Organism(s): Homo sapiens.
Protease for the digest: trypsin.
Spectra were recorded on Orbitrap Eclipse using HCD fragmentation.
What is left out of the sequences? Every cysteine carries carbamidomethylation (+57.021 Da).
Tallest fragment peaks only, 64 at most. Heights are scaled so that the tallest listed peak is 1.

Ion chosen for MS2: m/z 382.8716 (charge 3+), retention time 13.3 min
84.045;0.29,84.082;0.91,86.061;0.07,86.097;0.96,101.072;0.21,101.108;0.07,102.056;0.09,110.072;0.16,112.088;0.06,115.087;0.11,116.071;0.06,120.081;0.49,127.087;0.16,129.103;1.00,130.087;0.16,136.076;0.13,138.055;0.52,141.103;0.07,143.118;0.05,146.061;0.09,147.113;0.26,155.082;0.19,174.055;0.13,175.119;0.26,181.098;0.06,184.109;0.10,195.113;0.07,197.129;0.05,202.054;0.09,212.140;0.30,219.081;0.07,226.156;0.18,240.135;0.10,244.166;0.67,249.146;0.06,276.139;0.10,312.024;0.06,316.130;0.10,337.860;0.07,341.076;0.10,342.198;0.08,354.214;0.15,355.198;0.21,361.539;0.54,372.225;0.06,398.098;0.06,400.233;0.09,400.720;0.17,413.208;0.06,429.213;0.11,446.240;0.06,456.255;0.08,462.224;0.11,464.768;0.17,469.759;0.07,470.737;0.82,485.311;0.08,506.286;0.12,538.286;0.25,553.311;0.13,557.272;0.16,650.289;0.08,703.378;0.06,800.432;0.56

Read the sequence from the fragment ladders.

Precursor neutral mass is 1145.593 Da (m/z 382.8716, charge state 3+).

The y-ion series, read from the C-terminus, with a start of 19.018 (water plus a proton):
y1 147.113: +128.095 = K
y2 244.166: +97.053 = P
y3 372.225: +128.059 = Q
y4 485.311: +113.086 = L/I
y? 703.378: +218.067 = a gap consistent with A + M(+15.99), or M + S
y? 800.432: +97.054 = P
Step from the final y ion to the whole peptide (MH+): 346.17 = a gap that this step does not resolve

These steps get as far as <gap 346.17>P<gap 218.067>LQPK, leaving the gaps open. L stands for leucine or isoleucine, which have the same mass.

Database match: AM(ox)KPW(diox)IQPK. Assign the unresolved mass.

The gap of 346.17 is AM(ox)K, calculated 346.167.
The gap of 218.067 is W(diox), calculated 218.069.
Whole peptide: calculated 1145.590 Da, measured 1145.593.

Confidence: highly likely
Peak labels: 84.045 -> immonium Q-NH3; 84.082 -> immonium K-NH3; 86.097 -> immonium L/I; 101.072 -> immonium Q; 101.108 -> immonium K; 129.103 -> y1-H2O; 130.087 -> y1-NH3; 147.113 -> y1; 155.082 -> b2-CH4SO; 219.081 -> b2; 226.156 -> y2-H2O; 244.166 -> y2; 354.214 -> y3-H2O; 355.198 -> y3-NH3; 361.539 -> parent-CH4SO 3+; 372.225 -> y3; 400.720 -> y6 2+; 429.213 -> internal PW(diox)I; 456.255 -> y7-NH3 2+; 464.768 -> y7 2+; 485.311 -> y4; 506.286 -> y8-CH4SO 2+; 538.286 -> y8 2+; 557.272 -> internal PW(diox)IQ; 703.378 -> y5; 800.432 -> y6